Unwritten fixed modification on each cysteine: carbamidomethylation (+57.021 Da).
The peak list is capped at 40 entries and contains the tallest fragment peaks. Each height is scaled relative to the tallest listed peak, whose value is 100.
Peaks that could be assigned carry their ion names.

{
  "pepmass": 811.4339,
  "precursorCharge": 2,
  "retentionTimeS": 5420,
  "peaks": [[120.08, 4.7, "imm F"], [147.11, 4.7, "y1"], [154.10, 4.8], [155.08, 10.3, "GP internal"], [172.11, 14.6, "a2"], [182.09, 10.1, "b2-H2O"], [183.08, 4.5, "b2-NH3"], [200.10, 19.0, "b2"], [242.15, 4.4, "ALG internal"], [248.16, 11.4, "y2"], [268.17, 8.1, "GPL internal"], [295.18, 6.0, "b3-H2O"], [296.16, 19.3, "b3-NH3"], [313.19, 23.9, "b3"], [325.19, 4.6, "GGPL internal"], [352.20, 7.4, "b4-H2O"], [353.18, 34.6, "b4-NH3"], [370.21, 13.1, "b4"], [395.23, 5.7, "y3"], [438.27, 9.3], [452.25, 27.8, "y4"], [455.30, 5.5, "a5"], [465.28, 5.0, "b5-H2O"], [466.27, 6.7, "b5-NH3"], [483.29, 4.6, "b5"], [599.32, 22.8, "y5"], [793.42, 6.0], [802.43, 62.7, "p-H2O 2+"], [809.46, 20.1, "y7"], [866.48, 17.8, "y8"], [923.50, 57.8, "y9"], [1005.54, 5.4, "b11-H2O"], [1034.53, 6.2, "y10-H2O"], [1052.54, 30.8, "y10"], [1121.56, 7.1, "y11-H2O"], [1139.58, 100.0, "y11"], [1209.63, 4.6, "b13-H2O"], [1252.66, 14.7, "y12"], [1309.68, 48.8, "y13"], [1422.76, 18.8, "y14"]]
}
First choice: QALGLSEGGPLFGFTK - near certain
PTMs: none
Formula: C75H116N18O22
Theoretical neutral mass: 1620.8512 Da
Precursor mass error: +1.3 ppm
Cleavages seen: 13 of 15

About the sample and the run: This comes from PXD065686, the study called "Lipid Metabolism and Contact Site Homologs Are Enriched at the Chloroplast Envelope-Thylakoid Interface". Derived from Lathyrus oleraceus. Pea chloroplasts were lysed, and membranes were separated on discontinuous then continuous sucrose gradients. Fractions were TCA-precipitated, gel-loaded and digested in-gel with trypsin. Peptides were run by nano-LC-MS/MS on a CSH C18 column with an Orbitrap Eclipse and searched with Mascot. Recorded for this sample: material: chloroplast membrane fraction; extract: sucrose gradient membrane fraction, in-gel tryptic digest. Peptides were generated by digestion with trypsin. Spectra were acquired on Orbitrap Eclipse.